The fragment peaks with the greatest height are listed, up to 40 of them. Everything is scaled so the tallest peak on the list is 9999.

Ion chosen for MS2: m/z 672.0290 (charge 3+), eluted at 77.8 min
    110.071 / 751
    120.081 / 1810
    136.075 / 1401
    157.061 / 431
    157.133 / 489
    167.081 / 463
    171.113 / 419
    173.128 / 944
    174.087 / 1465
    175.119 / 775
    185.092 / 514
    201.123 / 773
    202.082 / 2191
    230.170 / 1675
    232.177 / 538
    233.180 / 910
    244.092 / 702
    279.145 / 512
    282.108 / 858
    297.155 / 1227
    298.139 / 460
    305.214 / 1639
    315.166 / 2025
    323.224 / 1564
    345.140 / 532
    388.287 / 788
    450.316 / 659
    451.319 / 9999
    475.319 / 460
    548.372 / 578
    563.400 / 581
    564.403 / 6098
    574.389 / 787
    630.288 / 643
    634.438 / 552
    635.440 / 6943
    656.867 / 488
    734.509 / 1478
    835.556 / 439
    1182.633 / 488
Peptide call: NSLGGFASTQDTTVALK[TMTpro] - 0.90
PTMs: a TMTpro tag on K17; Chemical formula: C81[13C]7H145N21[15N]2O30; Calculated monoisotopic mass: 2013.0703 Da; Error: -2.6 ppm; Protein match: CD109 antigen (CD109, Q6YHK3); Position in protein: 1173-1189; Protein's organism: Homo sapiens; Observed mass: 2013.065 Da
Marked peaks:
| m/z | ion |
|---|---|
| 120.081 | F immonium |
| 171.113 | int LG |
| 173.128 | int SL-28 |
| 174.087 | a2 |
| 201.123 | int SL |
| 202.082 | b2 |
| 244.092 | int QD |
| 297.155 | b3-18 |
| 298.139 | b3-17 |
| 305.214 | intact tag |
| 315.166 | b3 |
| 345.140 | int TQD |
| 451.319 | y1 |
| 564.403 | y2 |
| 630.288 | b7-17 |
| 635.440 | y3 |
| 734.509 | y4 |
| 835.556 | y5 |

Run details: The sample derives from Homo sapiens. Proteolytic enzyme: trypsin. Precursors were fragmented using HCD; instrument: Orbitrap Exploris 480.